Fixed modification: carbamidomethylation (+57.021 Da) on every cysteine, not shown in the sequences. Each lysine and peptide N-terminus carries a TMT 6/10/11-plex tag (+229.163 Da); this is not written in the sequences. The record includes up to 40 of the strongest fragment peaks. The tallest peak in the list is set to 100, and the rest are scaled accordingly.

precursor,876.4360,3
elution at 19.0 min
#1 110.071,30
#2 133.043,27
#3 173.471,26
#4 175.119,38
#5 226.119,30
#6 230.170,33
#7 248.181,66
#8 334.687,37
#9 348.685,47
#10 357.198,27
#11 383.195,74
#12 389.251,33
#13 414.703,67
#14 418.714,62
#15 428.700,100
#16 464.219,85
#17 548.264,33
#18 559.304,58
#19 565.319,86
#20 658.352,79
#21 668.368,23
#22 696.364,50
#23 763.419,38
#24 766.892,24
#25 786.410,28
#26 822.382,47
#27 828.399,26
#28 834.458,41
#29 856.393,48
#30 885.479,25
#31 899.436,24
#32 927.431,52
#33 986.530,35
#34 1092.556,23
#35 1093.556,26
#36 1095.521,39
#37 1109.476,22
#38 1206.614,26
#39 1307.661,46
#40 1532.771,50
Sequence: no confident match

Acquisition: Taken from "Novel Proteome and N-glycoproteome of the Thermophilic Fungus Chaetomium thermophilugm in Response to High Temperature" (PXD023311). Species sampled: Thermochaetoides thermophila. Digestion of the proteins employed trypsin. Acquisition: HCD on Q Exactive Plus.